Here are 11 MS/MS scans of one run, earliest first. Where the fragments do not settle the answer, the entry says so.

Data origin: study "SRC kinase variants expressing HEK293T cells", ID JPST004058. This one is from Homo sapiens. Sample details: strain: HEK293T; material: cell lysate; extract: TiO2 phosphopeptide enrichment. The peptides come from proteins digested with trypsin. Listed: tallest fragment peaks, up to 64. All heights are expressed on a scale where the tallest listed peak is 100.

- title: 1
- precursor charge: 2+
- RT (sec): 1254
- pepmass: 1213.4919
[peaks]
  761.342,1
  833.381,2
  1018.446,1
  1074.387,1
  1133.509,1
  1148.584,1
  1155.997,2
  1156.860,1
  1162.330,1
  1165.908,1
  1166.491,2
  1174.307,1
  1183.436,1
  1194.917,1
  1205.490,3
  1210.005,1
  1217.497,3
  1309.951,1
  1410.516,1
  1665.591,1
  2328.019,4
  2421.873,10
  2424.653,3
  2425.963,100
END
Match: SGGGTGEEPGS[Phospho]QGLNGEAGPEDSTR (very low, 35%) / S[Phospho]GGGTGEEPGSQGLNGEAGPEDSTR (very low, 15%) / SGGGT[Phospho]GEEPGSQGLNGEAGPEDSTR (very low, 5%)
Localization is not certain.
Assignments for the leading candidate:
y7+: 761.342
y10+: 1018.446
p+: 2425.963

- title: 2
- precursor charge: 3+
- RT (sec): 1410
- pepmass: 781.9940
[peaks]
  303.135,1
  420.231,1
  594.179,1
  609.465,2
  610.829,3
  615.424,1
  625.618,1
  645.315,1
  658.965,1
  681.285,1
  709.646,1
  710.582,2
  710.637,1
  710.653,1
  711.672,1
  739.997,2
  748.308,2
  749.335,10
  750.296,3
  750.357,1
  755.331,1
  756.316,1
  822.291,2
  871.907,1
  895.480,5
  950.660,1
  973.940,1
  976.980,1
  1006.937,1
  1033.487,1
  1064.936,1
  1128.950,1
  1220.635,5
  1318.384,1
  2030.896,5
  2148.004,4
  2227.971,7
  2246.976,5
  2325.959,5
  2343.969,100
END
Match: TNSS[Phospho]DSERS[Phospho]PDLGHSTQIPR (low, 55%) / TNSSDS[Phospho]ERS[Phospho]PDLGHSTQIPR (very low, 15%) / TNSS[Phospho]DS[Phospho]ERSPDLGHSTQIPR (very low, 5%) / TNS[Phospho]SDSERS[Phospho]PDLGHSTQIPR (very low, 5%)
Localization is not certain.
Assignments for the leading candidate:
b3+: 303.135
y11++: 610.829
y17+++: 681.285
y19+++: 748.308
p-H3PO4+++: 749.335
b14++: 822.291
y15-NH3++: 871.907
y8+: 895.480
y18++: 1064.936
y11+: 1220.635
b11-H2O+: 1318.384
y18-H3PO4+: 2030.896
p+: 2343.969

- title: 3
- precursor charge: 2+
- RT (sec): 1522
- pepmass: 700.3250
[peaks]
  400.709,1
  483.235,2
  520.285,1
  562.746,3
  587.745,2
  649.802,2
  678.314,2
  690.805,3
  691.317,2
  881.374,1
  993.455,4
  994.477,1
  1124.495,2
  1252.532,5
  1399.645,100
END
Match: THY[Phospho]RLELMEK (high, 90%)
Intensity explained: 87%
Assignments:
y4+: 520.285
b8++: 562.746
y9++: 649.802
p-H2O++: 691.317
b7+: 993.455
b8+: 1124.495
p+: 1399.645

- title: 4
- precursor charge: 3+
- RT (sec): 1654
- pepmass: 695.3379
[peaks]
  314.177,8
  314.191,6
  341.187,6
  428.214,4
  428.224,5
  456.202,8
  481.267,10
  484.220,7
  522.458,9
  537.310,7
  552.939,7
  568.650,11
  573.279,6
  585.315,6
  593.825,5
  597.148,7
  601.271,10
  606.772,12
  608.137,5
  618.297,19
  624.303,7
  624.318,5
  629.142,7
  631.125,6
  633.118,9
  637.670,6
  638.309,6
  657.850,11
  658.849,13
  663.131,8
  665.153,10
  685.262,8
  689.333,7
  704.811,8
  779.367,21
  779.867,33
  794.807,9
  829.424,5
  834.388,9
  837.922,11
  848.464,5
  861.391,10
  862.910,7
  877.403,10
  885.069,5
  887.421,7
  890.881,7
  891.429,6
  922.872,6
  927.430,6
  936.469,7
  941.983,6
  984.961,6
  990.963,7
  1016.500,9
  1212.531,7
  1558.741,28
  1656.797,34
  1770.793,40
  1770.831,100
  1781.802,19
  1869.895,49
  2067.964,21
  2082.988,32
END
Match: DVVNVY[Phospho]EPQLQHHVAQK (high, 90%)
Intensity explained: 36%
Assignments:
b3+: 314.177
b4+: 428.214
y11++: 657.850
p-H2O+++: 689.333
y12++: 779.367
y12++ M+1: 779.867
b14-NH3++: 861.391
y14-NH3++: 877.403
y13+: 1656.797
y14+: 1770.831
y15+: 1869.895

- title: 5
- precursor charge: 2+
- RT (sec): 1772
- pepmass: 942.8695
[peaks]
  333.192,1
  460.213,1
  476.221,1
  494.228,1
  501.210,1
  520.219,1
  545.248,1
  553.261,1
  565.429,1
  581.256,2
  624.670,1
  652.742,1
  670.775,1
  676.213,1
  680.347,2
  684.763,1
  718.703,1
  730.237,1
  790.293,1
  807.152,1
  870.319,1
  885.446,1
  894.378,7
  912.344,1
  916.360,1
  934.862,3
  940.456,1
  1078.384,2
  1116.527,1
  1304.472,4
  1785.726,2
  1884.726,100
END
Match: TGFSTSPESPY[Phospho]T[Phospho]HWK (moderate, 65%) / TGFSTSPES[Phospho]PY[Phospho]THWK (very low, 20%) / TGFSTSPES[Phospho]PYT[Phospho]HWK (very low, 5%)
Localization is not certain.
Assignments for the leading candidate:
y2+: 333.192
b5-H2O+: 476.221
b5+: 494.228
a6+: 553.261
b6+: 581.256
y9++: 652.742
y12++: 790.293
b9+: 894.378
y7+: 1078.384
y9+: 1304.472
p+: 1884.726

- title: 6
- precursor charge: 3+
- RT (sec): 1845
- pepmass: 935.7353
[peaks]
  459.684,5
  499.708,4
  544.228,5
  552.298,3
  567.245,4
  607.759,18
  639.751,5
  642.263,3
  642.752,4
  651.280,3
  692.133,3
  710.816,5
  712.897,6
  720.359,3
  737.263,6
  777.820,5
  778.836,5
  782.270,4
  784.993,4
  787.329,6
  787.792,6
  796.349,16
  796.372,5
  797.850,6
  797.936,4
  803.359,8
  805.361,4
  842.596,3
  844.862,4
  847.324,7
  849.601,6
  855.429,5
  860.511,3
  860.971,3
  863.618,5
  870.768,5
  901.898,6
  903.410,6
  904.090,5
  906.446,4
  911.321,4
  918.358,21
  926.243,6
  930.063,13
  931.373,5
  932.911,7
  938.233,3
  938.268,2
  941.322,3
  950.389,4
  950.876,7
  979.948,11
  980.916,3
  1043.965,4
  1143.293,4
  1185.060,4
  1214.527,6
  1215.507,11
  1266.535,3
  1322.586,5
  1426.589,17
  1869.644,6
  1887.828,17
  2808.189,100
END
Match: RRS[Phospho]S[Phospho]TVAPAQPDGAESEWTDVETR (low, 40%) / RRSS[Phospho]T[Phospho]VAPAQPDGAESEWTDVETR (very low, 25%) / RRS[Phospho]ST[Phospho]VAPAQPDGAESEWTDVETR (very low, 25%)
Localization is not certain.
Assignments for the leading candidate:
b7++: 459.684
b10++: 607.759
y6+: 720.359
b14++: 777.820
y14-H2O++: 787.329
y14++: 796.349
b6+: 847.324
y7+: 906.446
b7+: 918.358
p-NH3+++: 930.063
b17++: 950.389
y18++: 979.948
b10+: 1214.527
y11+: 1322.586
b12+: 1426.589
y17+: 1887.828

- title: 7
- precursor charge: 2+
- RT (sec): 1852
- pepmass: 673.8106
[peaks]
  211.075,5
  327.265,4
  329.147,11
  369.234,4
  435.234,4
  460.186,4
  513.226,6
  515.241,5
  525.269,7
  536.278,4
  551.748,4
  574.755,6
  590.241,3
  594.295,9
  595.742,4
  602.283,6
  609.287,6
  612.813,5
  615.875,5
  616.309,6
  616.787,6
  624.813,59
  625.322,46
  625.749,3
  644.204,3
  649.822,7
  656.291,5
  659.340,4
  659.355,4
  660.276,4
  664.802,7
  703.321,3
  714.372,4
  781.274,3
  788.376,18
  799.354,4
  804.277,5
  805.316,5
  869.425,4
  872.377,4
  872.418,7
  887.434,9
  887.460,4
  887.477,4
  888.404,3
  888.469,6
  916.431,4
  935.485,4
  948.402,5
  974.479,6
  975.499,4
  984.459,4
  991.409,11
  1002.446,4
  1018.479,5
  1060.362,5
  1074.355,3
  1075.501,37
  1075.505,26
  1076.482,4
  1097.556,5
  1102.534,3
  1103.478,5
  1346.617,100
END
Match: DGVGMVEY[Phospho]LRK (very high, 99%)
Intensity explained: 47%
Assignments:
b4+: 329.147
b5+: 460.186
int(Y[Phospho]LR): 513.226
y10++: 616.309
p-H3PO4++: 624.813
y4+: 659.340
p-H2O++: 664.802
y5+: 788.376
y6-H2O+: 869.425
y6+: 887.434
y7+: 1018.479
y8+: 1075.501
p+: 1346.617

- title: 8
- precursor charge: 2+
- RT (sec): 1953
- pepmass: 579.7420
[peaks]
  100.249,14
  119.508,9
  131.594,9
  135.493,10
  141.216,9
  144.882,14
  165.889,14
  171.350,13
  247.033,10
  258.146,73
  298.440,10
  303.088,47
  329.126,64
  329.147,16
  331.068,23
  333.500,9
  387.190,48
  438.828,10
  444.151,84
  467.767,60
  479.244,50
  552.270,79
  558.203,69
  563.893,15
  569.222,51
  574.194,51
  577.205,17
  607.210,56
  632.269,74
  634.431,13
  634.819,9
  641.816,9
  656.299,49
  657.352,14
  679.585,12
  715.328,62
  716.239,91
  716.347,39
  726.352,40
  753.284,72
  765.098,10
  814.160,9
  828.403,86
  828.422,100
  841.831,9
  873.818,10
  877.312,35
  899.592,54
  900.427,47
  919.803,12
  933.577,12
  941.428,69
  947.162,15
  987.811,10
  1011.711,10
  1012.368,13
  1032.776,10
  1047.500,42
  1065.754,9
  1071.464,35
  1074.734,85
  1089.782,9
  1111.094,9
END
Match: SY[Phospho]LYFEEK (very high, 98%)
Intensity explained: 29%
Assignments:
y2-H2O+: 258.146
b2+: 331.068
y3-H2O+: 387.190
b3+: 444.151
y4+: 552.270
int(YFEE): 569.222
b4+: 607.210
y5+: 715.328
y6+: 828.422
b7+: 1012.368
y7+: 1071.464

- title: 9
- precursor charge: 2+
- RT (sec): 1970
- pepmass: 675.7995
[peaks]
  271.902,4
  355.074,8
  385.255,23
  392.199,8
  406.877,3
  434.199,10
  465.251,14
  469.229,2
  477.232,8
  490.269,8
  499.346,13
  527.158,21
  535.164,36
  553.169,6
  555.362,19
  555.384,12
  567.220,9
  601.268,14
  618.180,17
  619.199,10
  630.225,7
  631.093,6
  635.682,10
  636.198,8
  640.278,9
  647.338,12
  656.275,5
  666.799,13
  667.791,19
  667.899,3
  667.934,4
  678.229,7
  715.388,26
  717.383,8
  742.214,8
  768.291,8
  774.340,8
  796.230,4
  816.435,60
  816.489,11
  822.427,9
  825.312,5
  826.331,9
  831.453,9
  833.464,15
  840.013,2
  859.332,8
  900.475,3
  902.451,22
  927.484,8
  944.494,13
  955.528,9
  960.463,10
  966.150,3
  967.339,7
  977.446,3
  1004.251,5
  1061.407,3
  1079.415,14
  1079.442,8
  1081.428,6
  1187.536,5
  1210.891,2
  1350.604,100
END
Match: YY[Phospho]QTC[Carbamidomethyl]GLLPR (moderate, 80%) / Y[Phospho]YQTC[Carbamidomethyl]GLLPR (very low, 20%)
Localization is not certain.
Assignments for the leading candidate:
y3+: 385.255
b3+: 535.164
y5+: 555.362
b4+: 636.198
p-H2O++: 666.799
y6+: 715.388
b5+: 796.230
y7+: 816.435
y8-NH3+: 927.484
y8+: 944.494
b8-H2O+: 1061.407
b8+: 1079.415
y9+: 1187.536

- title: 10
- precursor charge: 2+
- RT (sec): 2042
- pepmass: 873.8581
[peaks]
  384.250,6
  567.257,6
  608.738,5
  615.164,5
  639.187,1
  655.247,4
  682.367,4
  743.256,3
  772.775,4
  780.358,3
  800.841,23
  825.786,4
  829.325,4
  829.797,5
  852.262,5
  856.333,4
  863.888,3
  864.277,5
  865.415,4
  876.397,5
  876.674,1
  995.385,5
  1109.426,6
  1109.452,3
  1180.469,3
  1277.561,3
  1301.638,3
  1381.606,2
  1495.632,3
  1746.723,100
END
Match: DHNLSANLFY[Phospho]SDDR (moderate, 75%) / DHNLSANLFYS[Phospho]DDR (very low, 15%)
Localization is not certain.
Assignments for the leading candidate:
b5+: 567.257
y6-H2O+: 864.277
b8+: 865.415
y7+: 995.385
y8+: 1109.426
y9+: 1180.469

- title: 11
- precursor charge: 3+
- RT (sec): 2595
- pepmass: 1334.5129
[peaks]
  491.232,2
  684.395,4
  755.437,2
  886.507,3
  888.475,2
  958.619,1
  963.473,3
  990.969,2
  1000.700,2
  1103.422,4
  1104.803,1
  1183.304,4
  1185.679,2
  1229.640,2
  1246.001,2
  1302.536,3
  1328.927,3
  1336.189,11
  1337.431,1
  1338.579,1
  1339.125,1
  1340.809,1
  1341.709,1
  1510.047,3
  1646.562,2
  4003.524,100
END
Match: not identified